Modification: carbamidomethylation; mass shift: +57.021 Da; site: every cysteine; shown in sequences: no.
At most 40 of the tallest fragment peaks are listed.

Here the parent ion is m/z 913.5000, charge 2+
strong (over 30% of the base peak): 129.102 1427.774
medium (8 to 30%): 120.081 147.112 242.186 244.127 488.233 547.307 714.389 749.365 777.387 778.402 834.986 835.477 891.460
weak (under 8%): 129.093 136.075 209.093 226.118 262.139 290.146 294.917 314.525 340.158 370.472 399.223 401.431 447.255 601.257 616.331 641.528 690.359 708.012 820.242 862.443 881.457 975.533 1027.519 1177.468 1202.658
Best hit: [+42.0106]-DLKPQNLLISDTGELK
Posterior probability: 0.99
Modified residues: acetylation on the N-terminus | Chemical formula: C80H136N20O28 | Calculated mass: 1824.9833 Da | Share of listed intensity explained: 56% | Bond coverage: 7 of 15 | Source protein: Cyclin-dependent kinase 14 (CDK14, O94921) | Protein positions: 256-271 | Neutral mass: 1824.985 Da | Order not shown by the fragments: D1-K3, P4-Q5, N6-L7, S10-D11, T12-L15
Labelled peaks:
y1 +K: 147.112
y5: 547.307
y7 +SD: 749.365
y8 +I: 862.443
y9 +L: 975.533
y11 +NL: 1202.658
y13 +PQ: 1427.774
y13^2: 714.389
b3 +[+42.0106]-DLK: 399.223
y1-H2O: 129.102
y2-H2O: 242.186
int. PQN: 340.158

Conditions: Sample species: Homo sapiens. Enzyme used for proteolysis: trypsin. Dissociation method: HCD.